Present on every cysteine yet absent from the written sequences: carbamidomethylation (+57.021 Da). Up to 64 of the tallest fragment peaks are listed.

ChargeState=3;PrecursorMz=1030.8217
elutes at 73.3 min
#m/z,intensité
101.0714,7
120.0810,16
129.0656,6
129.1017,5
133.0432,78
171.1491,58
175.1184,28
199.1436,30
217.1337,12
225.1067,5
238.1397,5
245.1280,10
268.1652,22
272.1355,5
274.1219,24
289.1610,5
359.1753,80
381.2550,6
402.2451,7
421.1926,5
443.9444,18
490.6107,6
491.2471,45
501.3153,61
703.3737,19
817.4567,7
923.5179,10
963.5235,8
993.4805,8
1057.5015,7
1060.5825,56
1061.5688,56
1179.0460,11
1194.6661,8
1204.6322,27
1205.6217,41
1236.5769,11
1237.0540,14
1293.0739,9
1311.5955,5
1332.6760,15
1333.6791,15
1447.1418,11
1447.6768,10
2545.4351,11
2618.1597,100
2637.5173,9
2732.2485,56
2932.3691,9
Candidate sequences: {"VVCIFDNEEVGSSTAQGAGSPFLSDVLNR + a sodium ion in place of a proton (+21.982 Da) (site open)": "90%"}
Protein: M18 family aminopeptidase (apeB, A0A0B7GVI8) | Protein positions: 257-285
Matched peaks:
m/z 101.0714: immonium Q
m/z 120.0810: immonium F
m/z 129.0656: internal GA
m/z 133.0432: immonium C(cam)
m/z 171.1491: a2
m/z 175.1184: y1
m/z 199.1436: b2
m/z 217.1337: internal PF-CO
m/z 245.1280: internal PF
m/z 272.1355: y2-NH3
m/z 274.1219: internal CI
m/z 289.1610: y2
m/z 359.1753: b3
m/z 402.2451: y3
m/z 421.1926: internal CIF
m/z 501.3153: y4
m/z 703.3737: y6
m/z 963.5235: y8
m/z 1057.5015: y21++
m/z 1060.5825: y9
m/z 1179.0460: y23++
m/z 1204.6322: y11
m/z 1236.5769: y24++
m/z 1332.6760: y13
m/z 1333.6791: y13 13C
m/z 2732.2485: y26

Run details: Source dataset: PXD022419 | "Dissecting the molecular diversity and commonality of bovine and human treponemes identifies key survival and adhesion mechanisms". The sample: material: cell pellet. The peptides result from digestion with trypsin. Run on Q Exactive.